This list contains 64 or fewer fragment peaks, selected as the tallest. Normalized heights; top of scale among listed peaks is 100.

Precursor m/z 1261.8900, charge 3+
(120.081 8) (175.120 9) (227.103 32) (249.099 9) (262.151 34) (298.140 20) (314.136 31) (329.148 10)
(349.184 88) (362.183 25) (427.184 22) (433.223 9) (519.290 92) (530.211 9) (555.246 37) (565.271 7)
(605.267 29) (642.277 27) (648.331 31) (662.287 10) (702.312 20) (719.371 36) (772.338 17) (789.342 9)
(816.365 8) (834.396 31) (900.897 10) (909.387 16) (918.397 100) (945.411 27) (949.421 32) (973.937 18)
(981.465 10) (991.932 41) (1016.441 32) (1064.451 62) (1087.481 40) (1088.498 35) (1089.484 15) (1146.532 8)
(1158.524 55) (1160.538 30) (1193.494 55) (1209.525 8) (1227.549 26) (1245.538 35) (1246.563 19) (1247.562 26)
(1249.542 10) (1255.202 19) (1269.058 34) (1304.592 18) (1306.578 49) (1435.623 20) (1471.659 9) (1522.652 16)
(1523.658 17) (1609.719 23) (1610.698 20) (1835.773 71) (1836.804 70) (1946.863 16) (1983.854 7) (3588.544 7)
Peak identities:
175.12 y1 +R
262.15 y2 +S
349.18 y3 +S
519.29 y5 +GL
648.33 y6 +E
719.37 y7 +A
834.40 y8 +D
949.42 y9 +D
1064.45 y10 +D
1193.49 y11 +E
1306.58 y12 +L
1435.62 y13 +E
1522.65 y14 +S
1835.77 y17 +PES
918.40 y17 2+
991.93 y18 2+ +F
1269.06 y23 2+
1089.48 b12
1160.54 b13 +A
1247.56 b14 +S
909.39 y17-H2O 2+
227.10 PE internal
298.14 PEA internal
314.14 SPE internal
329.15 AEQ internal
427.18 PEAE internal
530.21 PESSE internal
555.25 PEAEQ internal
702.31 PEAEQF internal
120.08 imm F
1523.66 y14 M+1
Likeliest peptide: [+42.0106]-HALAGDGPGEAAASPEAEQFPESSELEDDDAEGLSSR
Confidence: almost certain
Modified residues: acetylation on the N-terminus; Molecular formula: C156H235N43O67; Monoisotopic mass: 3782.6303 Da; Taxon: Homo sapiens; Precursor neutral mass: 3782.648 Da; Order taken from the database: H1-A12, P15-Q19, P21-S23, G33-L34

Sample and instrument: The sample originates from Homo sapiens. Enzymatic digestion was performed using trypsin. The data were collected using HCD fragmentation.